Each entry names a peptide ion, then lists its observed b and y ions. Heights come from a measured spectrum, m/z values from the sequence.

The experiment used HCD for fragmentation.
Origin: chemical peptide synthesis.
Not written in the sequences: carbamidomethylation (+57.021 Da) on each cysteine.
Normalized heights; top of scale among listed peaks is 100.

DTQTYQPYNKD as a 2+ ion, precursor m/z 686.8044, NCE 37
-----
134.045 / 1% "y(1)"
217.082 / 18% "b(2)"
262.140 / 35% "y(2)"
345.140 / 11% "b(3)"
376.183 / 41% "y(3)"
446.188 / 17% "b(4)"
539.246 / 12% "y(4)"
609.251 / 2% "b(5)"
620.286 / 4% "b(10)++"
636.299 / 100% "y(5)"
764.357 / 3% "y(6)"
927.421 / 6% "y(7)"
1028.468 / 8% "y(8)"
-----

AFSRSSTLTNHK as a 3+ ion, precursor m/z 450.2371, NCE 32
-----
147.113 / 19% "y(1)"
219.113 / 12% "b(2)"
250.135 / 5% "y(4)++"
284.172 / 28% "y(2)"
306.677 / 6% "y(5)++"
398.215 / 13% "y(3)"
444.233 / 4% "y(8)++"
462.246 / 5% "b(4)"
499.262 / 52% "y(4)"
522.283 / 4% "y(9)++"
549.278 / 7% "b(5)"
565.799 / 100% "y(10)++"
612.346 / 23% "y(5)"
636.310 / 13% "b(6)"
639.333 / 55% "y(11)++"
713.394 / 6% "y(6)"
737.358 / 32% "b(7)"
800.426 / 4% "y(7)"
850.442 / 5% "b(8)"
887.458 / 4% "y(8)"
-----

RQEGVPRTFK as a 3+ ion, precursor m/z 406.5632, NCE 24
-----
147.113 / 14% "y(1)"
207.608 / 2% "b(3)++"
236.119 / 15% "b(4)++"
285.167 / 5% "b(2)"
294.181 / 2% "y(2)"
324.695 / 36% "y(5)++"
374.229 / 1% "y(6)++"
395.229 / 3% "y(3)"
402.740 / 15% "y(7)++"
412.230 / 6% "b(7)++"
414.210 / 20% "b(3)"
462.754 / 12% "b(8)++"
471.231 / 100% "b(4)"
531.291 / 2% "y(9)++"
536.288 / 64% "b(9)++"
551.330 / 2% "y(4)"
570.299 / 23% "b(5)"
648.383 / 73% "y(5)"
-----

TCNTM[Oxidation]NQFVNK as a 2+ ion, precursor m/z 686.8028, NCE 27
-----
147.113 / 23% "y(1)"
261.156 / 100% "y(2)"
262.086 / 93% "b(2)"
360.224 / 36% "y(3)"
376.129 / 12% "b(3)"
477.176 / 14% "b(4)"
507.293 / 39% "y(4)"
556.264 / 7% "y(9)++"
635.351 / 10% "y(5)"
636.279 / 19% "y(10)++"
738.255 / 6% "b(6)"
749.394 / 28% "y(6)"
866.313 / 11% "b(7)"
896.429 / 25% "y(7)"
997.477 / 39% "y(8)"
1013.382 / 7% "b(8)"
1111.520 / 95% "y(9)"
-----

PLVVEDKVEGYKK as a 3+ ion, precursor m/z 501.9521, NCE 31
-----
147.113 / 44% "y(1)"
211.144 / 86% "b(2)"
275.208 / 12% "y(2)"
310.213 / 34% "b(3)"
362.205 / 6% "y(6)++"
391.226 / 1% "b(7)++"
409.281 / 9% "b(4)"
426.253 / 12% "y(7)++"
438.271 / 2% "y(3)"
440.761 / 3% "b(8)++"
483.766 / 18% "y(8)++"
495.293 / 22% "y(4)"
505.282 / 2% "b(9)++"
538.324 / 8% "b(5)"
548.288 / 20% "y(9)++"
597.822 / 65% "y(10)++"
624.335 / 35% "y(5)"
647.356 / 100% "y(11)++"
653.350 / 10% "b(6)"
679.372 / 2% "b(12)++"
703.898 / 41% "y(12)++"
723.404 / 21% "y(6)"
781.445 / 5% "b(7)"
851.499 / 5% "y(7)"
966.525 / 9% "y(8)"
1095.568 / 14% "y(9)"
1194.636 / 7% "y(10)"
1229.641 / 1% "b(11)"
-----

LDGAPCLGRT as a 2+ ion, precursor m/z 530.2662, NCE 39
-----
120.066 / 35% "y(1)"
229.118 / 31% "b(2)"
286.140 / 61% "b(3)"
333.188 / 8% "y(3)"
352.181 / 32% "y(6)++"
357.177 / 2% "b(4)"
446.272 / 12% "y(4)"
606.303 / 19% "y(5)"
703.356 / 100% "y(6)"
774.393 / 4% "y(7)"
831.414 / 31% "y(8)"
946.441 / 19% "y(9)"
-----

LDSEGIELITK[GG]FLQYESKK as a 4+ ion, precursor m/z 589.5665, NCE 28
-----
147.113 / 3% "y(1)"
229.118 / 29% "b(2)"
275.208 / 1% "y(2)"
316.150 / 4% "b(3)"
327.676 / 2% "y(5)++"
362.240 / 6% "y(3)"
391.706 / 2% "y(6)++"
445.193 / 3% "b(4)"
448.248 / 1% "y(7)++"
462.586 / 6% "y(10)+++"
491.282 / 9% "y(4)"
500.280 / 11% "y(11)+++"
502.214 / 19% "b(5)"
521.782 / 5% "y(8)++"
537.975 / 6% "y(12)+++"
580.989 / 3% "y(13)+++"
615.298 / 11% "b(6)"
618.684 / 2% "y(14)+++"
637.691 / 7% "y(15)+++"
642.851 / 20% "y(9)++"
654.346 / 18% "y(5)"
680.705 / 4% "y(16)+++"
693.375 / 100% "y(10)++"
709.716 / 24% "y(17)+++"
737.051 / 2% "b(18)+++"
744.341 / 29% "b(7)"
748.058 / 17% "y(18)+++"
749.917 / 76% "y(11)++"
782.404 / 13% "y(6)"
806.459 / 55% "y(12)++"
857.425 / 15% "b(8)"
870.980 / 73% "y(13)++"
895.488 / 8% "y(7)"
927.522 / 10% "y(14)++"
956.033 / 61% "y(15)++"
970.509 / 2% "b(9)"
1020.554 / 8% "y(16)++"
1042.557 / 10% "y(8)"
1284.695 / 1% "y(9)"
1385.742 / 2% "y(10)"
-----

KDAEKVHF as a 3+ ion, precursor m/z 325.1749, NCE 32
-----
166.086 / 51% "y(1)"
244.129 / 6% "b(2)"
265.658 / 2% "y(4)++"
303.145 / 100% "y(2)"
315.166 / 9% "b(3)"
330.179 / 3% "y(5)++"
365.698 / 8% "y(6)++"
402.214 / 24% "y(3)"
423.211 / 7% "y(7)++"
444.209 / 7% "b(4)"
530.309 / 12% "y(4)"
572.304 / 1% "b(5)"
659.351 / 13% "y(5)"
-----

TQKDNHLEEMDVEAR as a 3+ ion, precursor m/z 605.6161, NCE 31
-----
175.119 / 12% "y(1)"
230.114 / 33% "b(2)"
246.156 / 30% "y(2)"
362.672 / 18% "b(6)++"
375.199 / 10% "y(3)"
419.214 / 10% "b(7)++"
473.235 / 7% "b(4)"
474.267 / 19% "y(4)"
483.736 / 13% "b(8)++"
546.255 / 2% "y(9)++"
548.257 / 13% "b(9)++"
587.278 / 6% "b(5)"
589.294 / 27% "y(5)"
613.777 / 6% "b(10)++"
614.785 / 6% "y(10)++"
671.291 / 17% "b(11)++"
671.806 / 17% "y(11)++"
720.334 / 24% "y(6)"
720.825 / 7% "b(12)++"
724.337 / 15% "b(6)"
729.320 / 22% "y(12)++"
785.346 / 10% "b(13)++"
793.367 / 100% "y(13)++"
849.377 / 40% "y(7)"
966.464 / 2% "b(8)"
978.420 / 61% "y(8)"
1091.504 / 18% "y(9)"
-----

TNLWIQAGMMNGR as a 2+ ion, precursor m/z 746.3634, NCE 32
-----
175.119 / 5% "y(1)"
216.098 / 100% "b(2)"
232.140 / 4% "y(2)"
329.182 / 61% "b(3)"
346.183 / 7% "y(3)"
477.224 / 8% "y(4)"
515.261 / 20% "b(4)"
608.264 / 6% "y(5)"
628.345 / 8% "b(5)"
665.286 / 42% "y(6)"
736.323 / 44% "y(7)"
827.441 / 1% "b(7)"
864.381 / 81% "y(8)"
977.466 / 70% "y(9)"
1146.543 / 3% "b(10)"
1163.545 / 35% "y(10)"
1276.629 / 7% "y(11)"
-----

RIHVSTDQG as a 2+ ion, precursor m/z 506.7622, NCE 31
-----
204.098 / 16% "y(2)"
253.664 / 4% "b(4)++"
270.192 / 8% "b(2)"
297.180 / 17% "b(5)++"
319.125 / 8% "y(3)"
347.703 / 8% "b(6)++"
405.217 / 100% "b(7)++"
407.251 / 34% "b(3)"
420.173 / 3% "y(4)"
469.246 / 29% "b(8)++"
506.320 / 36% "b(4)"
593.352 / 20% "b(5)"
606.273 / 2% "y(6)"
694.399 / 16% "b(6)"
743.332 / 3% "y(7)"
809.426 / 60% "b(7)"
-----

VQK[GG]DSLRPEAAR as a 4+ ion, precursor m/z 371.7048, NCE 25
-----
175.119 / 5% "y(1)"
228.134 / 21% "b(2)"
235.640 / 4% "b(3)++"
246.156 / 4% "y(2)"
272.148 / 5% "y(5)++"
293.153 / 2% "b(4)++"
317.193 / 8% "y(3)"
350.198 / 16% "y(6)++"
406.741 / 40% "y(7)++"
413.554 / 2% "b(10)+++"
419.562 / 29% "y(10)+++"
437.233 / 31% "b(11)+++"
446.236 / 6% "y(4)"
450.257 / 92% "y(8)++"
462.248 / 7% "y(11)+++"
471.262 / 2% "b(7)++"
507.770 / 100% "y(9)++"
543.289 / 14% "y(5)"
628.839 / 2% "y(10)++"
655.347 / 1% "b(11)++"
-----

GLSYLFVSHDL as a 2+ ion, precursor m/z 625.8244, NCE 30
-----
132.102 / 2% "y(1)"
171.113 / 48% "b(2)"
247.129 / 4% "y(2)"
258.145 / 36% "b(3)"
359.182 / 1% "y(6)++"
384.188 / 49% "y(3)"
415.724 / 2% "y(7)++"
421.208 / 15% "b(4)"
471.220 / 74% "y(4)"
534.292 / 6% "b(5)"
560.277 / 2% "b(10)++"
570.288 / 50% "y(5)"
597.314 / 44% "y(10)++"
681.361 / 2% "b(6)"
717.357 / 100% "y(6)"
830.441 / 67% "y(7)"
993.504 / 22% "y(8)"
1080.536 / 39% "y(9)"
1119.547 / 1% "b(10)"
-----

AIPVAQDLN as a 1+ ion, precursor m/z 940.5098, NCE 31
-----
133.061 / 10% "y(1)"
185.128 / 4% "b(2)"
246.145 / 9% "y(2)"
282.181 / 15% "b(3)"
361.172 / 9% "y(3)"
381.250 / 9% "b(4)"
452.287 / 14% "b(5)"
489.230 / 17% "y(4)"
560.267 / 20% "y(5)"
580.345 / 7% "b(6)"
659.336 / 2% "y(6)"
695.372 / 15% "b(7)"
756.389 / 100% "y(7)"
808.456 / 6% "b(8)"
-----